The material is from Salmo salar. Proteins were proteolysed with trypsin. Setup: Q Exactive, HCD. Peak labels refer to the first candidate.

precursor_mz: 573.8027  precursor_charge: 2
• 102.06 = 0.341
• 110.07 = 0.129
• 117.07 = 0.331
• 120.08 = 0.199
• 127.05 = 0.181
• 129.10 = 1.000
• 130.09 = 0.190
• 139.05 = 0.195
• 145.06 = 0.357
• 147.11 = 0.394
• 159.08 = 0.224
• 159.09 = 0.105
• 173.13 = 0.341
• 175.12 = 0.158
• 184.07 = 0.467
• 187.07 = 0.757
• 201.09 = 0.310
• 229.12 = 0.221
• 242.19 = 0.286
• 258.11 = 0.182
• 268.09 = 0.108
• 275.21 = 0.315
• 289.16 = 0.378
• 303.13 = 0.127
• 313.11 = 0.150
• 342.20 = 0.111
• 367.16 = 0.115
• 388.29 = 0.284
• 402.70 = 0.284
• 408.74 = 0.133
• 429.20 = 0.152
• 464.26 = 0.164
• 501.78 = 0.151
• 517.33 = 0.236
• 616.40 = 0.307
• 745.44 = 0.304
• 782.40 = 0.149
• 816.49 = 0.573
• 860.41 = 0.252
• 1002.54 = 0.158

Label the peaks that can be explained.
102.06 is Imm-E, 117.07 is a2, 127.05 is b2-H2O, 129.10 is y1-H2O, 130.09 is y1-NH3, 145.06 is b2, 147.11 is y1, 159.08 is int GE-CO, 184.07 is b3-H2O, 187.07 is int GE, 201.09 is int EA, 229.12 is int EV, 242.19 is int LK, 258.11 is int GEA, 275.21 is y2, 313.11 is b4-H2O, 342.20 is int VEL, 388.29 is y3, 408.74 is y7^2, 429.20 is int EAEV, 464.26 is y8-H2O^2, 501.78 is y9^2, 517.33 is y4, 616.40 is y5, 745.44 is y6, 1002.54 is y9

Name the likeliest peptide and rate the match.
GSGEAEVELKK - confident, 99%

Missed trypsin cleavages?
1, after K10.

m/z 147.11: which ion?
mz=147.11; ion=y1; description=the last residue (K), charge 1+